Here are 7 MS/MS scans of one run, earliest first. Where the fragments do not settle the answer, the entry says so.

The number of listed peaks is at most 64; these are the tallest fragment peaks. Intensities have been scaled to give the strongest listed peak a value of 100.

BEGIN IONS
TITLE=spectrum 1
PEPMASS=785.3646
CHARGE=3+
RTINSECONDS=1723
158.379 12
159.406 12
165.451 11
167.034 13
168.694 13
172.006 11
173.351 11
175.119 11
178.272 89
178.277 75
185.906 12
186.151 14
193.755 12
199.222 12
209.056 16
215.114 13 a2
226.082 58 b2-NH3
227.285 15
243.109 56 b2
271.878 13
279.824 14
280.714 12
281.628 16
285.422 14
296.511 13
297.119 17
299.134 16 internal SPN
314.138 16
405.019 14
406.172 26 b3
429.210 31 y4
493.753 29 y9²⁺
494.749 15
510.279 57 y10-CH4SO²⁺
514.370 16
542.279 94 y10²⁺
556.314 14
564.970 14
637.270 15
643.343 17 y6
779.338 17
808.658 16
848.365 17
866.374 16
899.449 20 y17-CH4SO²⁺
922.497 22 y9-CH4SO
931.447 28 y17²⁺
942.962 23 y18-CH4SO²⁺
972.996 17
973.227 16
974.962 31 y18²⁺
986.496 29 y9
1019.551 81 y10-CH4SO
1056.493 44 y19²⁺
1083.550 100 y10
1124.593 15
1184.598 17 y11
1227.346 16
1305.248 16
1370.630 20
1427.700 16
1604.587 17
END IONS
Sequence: NQYSPNSHNQTPPM(+15.99)VTIQN(-17.03)GK (prob. 25%); or NQYSPNSHNQTPPM(+15.99)VTIQ(-17.03)NGK (prob. 10%)

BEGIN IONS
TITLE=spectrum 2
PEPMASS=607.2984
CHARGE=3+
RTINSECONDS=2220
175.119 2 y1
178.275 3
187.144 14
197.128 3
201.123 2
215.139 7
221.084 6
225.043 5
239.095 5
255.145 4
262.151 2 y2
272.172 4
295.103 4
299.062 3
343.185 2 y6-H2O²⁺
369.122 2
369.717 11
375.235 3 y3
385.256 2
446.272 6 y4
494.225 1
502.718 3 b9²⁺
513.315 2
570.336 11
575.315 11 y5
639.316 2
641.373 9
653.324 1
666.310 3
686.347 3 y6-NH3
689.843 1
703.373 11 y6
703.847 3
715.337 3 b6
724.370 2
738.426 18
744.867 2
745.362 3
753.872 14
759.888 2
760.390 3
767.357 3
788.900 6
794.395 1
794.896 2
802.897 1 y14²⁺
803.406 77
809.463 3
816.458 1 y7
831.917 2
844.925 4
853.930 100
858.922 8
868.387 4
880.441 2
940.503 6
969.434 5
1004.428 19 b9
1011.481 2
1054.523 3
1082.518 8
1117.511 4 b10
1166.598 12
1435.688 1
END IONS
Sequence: SQDRVESSDIQEALSR (prob. 99%)
Mass error: +1.4 ppm
Share of listed intensity explained: 15%
Order not fixed by the main ion series: S1-Q2, D3-E6, S7-D9

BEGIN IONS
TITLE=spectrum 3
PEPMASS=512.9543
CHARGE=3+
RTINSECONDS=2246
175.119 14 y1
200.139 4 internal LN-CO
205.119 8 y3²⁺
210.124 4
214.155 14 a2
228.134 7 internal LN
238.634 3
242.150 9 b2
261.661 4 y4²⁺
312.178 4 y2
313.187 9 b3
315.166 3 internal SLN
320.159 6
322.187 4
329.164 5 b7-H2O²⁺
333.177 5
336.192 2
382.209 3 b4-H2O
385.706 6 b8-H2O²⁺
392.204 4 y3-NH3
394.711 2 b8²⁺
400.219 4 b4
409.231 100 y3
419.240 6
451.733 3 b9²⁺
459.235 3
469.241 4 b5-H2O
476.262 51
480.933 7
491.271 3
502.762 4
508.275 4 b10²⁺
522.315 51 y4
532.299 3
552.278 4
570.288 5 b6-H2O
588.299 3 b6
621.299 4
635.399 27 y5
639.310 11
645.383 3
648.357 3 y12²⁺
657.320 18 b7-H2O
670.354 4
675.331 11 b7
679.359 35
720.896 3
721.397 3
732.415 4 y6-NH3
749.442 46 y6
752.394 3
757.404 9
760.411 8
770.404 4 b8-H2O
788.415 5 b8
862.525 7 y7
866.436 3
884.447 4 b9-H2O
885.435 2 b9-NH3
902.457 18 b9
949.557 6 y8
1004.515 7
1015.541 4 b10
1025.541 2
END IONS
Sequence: (+42.01)-KAASSTSLNILPHR (prob. 85%)
Mass error: -0.6 ppm
Share of listed intensity explained: 68%
Order not fixed by the main ion series: K1-A2, S5-T6

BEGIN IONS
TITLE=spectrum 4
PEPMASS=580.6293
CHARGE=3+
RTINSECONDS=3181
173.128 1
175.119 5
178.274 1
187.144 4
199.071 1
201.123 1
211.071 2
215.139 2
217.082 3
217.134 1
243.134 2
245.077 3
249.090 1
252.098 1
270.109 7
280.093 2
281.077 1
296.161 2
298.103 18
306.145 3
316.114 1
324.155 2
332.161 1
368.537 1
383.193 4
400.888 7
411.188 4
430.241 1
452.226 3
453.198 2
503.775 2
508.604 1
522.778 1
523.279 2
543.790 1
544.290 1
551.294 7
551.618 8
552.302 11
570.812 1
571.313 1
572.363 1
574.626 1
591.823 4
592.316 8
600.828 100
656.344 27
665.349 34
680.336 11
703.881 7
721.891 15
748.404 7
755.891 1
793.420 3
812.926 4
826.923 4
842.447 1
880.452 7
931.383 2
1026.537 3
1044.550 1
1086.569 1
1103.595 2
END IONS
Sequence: none found

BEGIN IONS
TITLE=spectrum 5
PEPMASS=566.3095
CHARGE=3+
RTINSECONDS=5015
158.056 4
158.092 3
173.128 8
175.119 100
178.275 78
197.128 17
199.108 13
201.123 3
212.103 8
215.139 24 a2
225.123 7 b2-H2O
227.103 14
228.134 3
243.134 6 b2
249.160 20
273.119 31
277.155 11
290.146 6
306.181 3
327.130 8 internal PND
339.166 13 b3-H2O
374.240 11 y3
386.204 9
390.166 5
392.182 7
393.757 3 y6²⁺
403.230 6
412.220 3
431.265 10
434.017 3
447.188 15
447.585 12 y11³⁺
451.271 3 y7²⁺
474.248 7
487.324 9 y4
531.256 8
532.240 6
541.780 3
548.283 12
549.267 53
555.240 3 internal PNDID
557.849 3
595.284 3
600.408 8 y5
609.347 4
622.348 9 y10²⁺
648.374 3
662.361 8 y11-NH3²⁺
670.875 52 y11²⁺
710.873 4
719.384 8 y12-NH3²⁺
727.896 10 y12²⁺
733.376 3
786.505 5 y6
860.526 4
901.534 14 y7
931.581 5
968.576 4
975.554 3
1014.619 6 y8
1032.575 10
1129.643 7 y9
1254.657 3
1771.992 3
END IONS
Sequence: ELNPNDIDK(+58.01)LINLK (prob. 75%)

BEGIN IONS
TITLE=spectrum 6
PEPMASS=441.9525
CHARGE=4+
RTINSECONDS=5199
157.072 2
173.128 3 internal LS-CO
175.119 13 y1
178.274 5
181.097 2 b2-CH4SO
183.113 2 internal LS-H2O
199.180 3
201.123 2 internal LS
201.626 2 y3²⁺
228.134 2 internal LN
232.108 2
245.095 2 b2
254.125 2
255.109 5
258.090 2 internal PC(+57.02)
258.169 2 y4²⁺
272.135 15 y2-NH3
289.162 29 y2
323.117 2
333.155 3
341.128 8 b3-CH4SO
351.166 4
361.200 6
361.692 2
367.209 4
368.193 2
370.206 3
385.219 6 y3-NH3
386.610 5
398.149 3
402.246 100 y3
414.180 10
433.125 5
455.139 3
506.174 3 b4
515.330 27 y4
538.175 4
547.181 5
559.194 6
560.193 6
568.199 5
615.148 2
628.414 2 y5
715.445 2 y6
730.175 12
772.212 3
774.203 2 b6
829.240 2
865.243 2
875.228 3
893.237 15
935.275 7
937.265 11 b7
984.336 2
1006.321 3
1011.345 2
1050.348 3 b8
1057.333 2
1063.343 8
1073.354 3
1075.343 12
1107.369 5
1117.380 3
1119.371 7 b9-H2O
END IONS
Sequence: M(+15.99)PC(+57.02)TEDYLSLILNR with an aluminium ion in place of three protons (+23.958 Da); the site is not settled (prob. 80%); or MP(+15.99)C(+57.02)TEDYLSLILNR, carrying an aluminium ion in place of three protons (+23.958 Da) at an undetermined site (prob. 10%)

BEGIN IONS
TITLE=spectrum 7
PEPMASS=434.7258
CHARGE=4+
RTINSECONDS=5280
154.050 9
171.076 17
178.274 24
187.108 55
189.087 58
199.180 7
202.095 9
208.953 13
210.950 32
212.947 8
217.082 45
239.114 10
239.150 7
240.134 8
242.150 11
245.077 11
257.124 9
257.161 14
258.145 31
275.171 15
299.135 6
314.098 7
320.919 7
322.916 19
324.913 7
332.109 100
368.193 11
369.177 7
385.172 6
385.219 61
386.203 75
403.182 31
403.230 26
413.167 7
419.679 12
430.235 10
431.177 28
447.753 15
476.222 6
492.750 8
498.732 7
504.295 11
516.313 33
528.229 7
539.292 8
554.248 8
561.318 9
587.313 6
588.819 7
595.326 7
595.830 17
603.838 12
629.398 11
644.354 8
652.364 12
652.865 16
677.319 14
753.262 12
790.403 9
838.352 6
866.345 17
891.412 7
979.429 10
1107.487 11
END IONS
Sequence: no reliable match

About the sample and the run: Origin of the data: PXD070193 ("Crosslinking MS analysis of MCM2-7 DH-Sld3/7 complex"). Material from Saccharomyces cerevisiae was analysed. Crosslinking mass spectrometry was used to check the 3D organisation of the phosphorylated MCM2-7 double hexamer bound to Sld3-Sld7, especially the flexible Sld3/7 regions, in support of cryo-EM models. A single BS3-crosslinked preparation was digested and fractionated by size exclusion chromatography, and each fraction was analysed by LC-MS/MS, with some fractions injected twice. Sample details: run type: fraction series; material: purified MCM2-7 double hexamer-Sld3/Sld7 protein complex; treatment: BS3 crosslinking; dose: 5 mM BS3; extract: tryptic peptides, size exclusion enriched crosslinked peptides; fraction: SEC fraction 10. Digestion: trypsin. Instrument of acquisition: Orbitrap Fusion Lumos.